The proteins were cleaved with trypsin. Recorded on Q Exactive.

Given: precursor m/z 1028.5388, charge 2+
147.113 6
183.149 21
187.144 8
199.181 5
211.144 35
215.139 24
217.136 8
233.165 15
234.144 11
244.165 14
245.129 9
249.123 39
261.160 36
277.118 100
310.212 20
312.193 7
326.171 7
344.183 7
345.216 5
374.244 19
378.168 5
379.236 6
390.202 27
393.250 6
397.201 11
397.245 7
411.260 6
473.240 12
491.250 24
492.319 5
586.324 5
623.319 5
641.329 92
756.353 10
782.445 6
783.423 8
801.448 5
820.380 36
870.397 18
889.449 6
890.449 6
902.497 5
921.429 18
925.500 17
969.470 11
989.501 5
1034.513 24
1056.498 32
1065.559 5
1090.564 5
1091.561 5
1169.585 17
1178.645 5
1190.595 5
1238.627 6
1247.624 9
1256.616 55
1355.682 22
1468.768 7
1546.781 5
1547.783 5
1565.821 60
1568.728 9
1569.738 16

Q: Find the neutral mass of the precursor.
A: Applying (m/z − 1.00728) × 2 yields 2055.063 Da.

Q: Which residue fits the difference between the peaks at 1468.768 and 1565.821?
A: A residue mass of 97.053, that of proline (P), matches the observed gap of 97.053.

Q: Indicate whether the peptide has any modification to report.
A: No.

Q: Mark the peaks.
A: 147.11 (y1+); 183.15 (int(PL-CO)); 187.14 (int(LT-CO)); 211.14 (int(PL)); 215.14 (int(LT)); 217.14 (int(PF-CO)); 234.14 (y2+); 245.13 (int(PF)); 249.12 (a2+); 277.12 (b2+); 310.21 (int(PLV)); 312.19 (int(LTP)); 326.17 (int(ELT-H2O)); 344.18 (int(ELT)); 390.20 (b3+); 397.25 (int(PLVS)); 411.26 (int(TPLV)); 473.24 (b4-H2O+); 491.25 (b4+); 623.32 (y5-H2O+); 641.33 (y5+); 756.35 (y6+); 782.45 (b7-H2O+); 870.40 (y7+); 969.47 (y8+); 1056.50 (y9+); 1169.59 (y10+); 1256.62 (y11+); 1355.68 (y12+); 1468.77 (y13+); 1565.82 (y14+)

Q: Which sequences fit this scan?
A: FELTPLVSLSVNDPFYSK
Posterior probability: 99%

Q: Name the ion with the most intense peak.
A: m/z 277.118 corresponds to b2+, i.e. the first 2 residues (FE), charge 1+.